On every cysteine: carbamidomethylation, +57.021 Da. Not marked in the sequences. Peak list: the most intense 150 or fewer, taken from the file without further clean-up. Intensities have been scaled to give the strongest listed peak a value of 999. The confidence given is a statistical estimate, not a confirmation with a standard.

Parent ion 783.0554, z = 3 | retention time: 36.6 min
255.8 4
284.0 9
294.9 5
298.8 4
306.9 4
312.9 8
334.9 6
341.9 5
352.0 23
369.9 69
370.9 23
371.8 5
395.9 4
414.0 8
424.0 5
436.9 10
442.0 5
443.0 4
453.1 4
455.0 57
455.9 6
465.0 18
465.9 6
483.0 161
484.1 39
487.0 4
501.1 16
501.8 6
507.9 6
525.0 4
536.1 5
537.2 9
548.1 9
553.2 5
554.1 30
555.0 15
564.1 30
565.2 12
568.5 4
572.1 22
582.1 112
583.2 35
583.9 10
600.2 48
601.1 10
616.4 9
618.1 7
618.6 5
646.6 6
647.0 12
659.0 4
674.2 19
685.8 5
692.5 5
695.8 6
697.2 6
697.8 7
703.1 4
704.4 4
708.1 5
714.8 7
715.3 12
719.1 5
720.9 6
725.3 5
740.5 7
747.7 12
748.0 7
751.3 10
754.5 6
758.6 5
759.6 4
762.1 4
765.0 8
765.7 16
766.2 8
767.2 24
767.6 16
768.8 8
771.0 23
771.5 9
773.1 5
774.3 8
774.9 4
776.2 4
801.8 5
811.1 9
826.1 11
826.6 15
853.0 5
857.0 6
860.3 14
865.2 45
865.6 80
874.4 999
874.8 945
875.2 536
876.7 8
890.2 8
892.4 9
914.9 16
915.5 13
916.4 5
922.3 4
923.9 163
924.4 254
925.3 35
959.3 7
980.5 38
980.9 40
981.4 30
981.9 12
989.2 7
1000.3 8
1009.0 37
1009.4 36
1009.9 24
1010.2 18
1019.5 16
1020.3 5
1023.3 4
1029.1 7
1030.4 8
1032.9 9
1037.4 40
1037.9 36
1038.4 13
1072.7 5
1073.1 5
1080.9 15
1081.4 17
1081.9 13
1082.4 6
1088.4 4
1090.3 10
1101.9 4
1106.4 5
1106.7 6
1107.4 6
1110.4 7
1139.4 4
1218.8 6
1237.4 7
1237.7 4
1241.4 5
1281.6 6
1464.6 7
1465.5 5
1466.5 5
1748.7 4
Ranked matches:
1) EGSGGLVPVGTTGESPTLSHAEHK (confidence 99%)
Molecular formula: C99H159N29O37
Theoretical neutral mass: 2346.1452 Da
Matched intensity: 38%
Cleavages seen: 6 of 23
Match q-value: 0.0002
Identified fragments: 554.1 (y10^2+); 874.4 (y17^2+); 924.4 (y18^2+); 980.9 (y19^2+); 1009.0 (y20^2+); 1037.9 (y21^2+); 600.2 (b7); 865.6 (y17-18^2+); 483.0 (b6-18); 582.1 (b7-18); 484.1 (b6-18 isotope); 583.2 (b7-18 isotope); 601.1 (b7 isotope)

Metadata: Sample source (organism): Rhizobium cf. leguminosarum. Conditions of this sample: material: whole cell lysate; treatment: sulfoquinovose. Protease: trypsin. Mass spectrometer: LTQ Orbitrap Elite. Fragmentation method: CID. MS2 resolution: low (0.5 m/z tolerance).